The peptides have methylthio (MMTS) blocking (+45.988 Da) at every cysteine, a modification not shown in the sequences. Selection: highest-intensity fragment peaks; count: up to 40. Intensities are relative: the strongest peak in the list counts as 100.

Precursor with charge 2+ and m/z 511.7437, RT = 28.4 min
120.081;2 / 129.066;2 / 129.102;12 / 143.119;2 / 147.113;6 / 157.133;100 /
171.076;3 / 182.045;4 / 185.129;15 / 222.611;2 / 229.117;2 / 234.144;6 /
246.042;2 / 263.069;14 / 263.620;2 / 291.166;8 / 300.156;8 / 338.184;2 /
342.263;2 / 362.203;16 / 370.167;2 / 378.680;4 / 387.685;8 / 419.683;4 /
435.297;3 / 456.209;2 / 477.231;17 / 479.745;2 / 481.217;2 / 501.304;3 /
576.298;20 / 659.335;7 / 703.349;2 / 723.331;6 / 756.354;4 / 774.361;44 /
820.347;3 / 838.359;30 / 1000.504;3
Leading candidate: AIDM[+15.9949]VDAGSK
Confidence in the match: 0.99
Chemical formula: C41H71N11O17S
Calculated monoisotopic mass: 1021.4750 Da
Mass error: -2.1 ppm
Backbone bonds with an ion: 8 of 9
Precursor neutral mass: 1021.473 Da
Cleavage: one end was not made by the enzyme
Stretches of unproven order: A1-I2
Identified fragments: int(AG) (129.07), y1-H2O (129.10), y1 (147.11), a2 (157.13), b2 (185.13), int(ID) (229.12), y2 (234.14), int(DM[+15.9949]) (263.07), y3 (291.17), b3 (300.16), y4 (362.20), y8-CH4SO++ (387.69), y8++ (419.68), y5 (477.23), prec-CH4SO++ (479.75), y6 (576.30), y7-CH4SO (659.34), y7 (723.33), y8-CH4SO (774.36), y8-H2O (820.35), y8 (838.36)

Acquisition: Organism(s): Marchantia polymorpha. Digested with trypsin. Spectra were acquired by HCD fragmentation; the instrument was Orbitrap Exploris 480.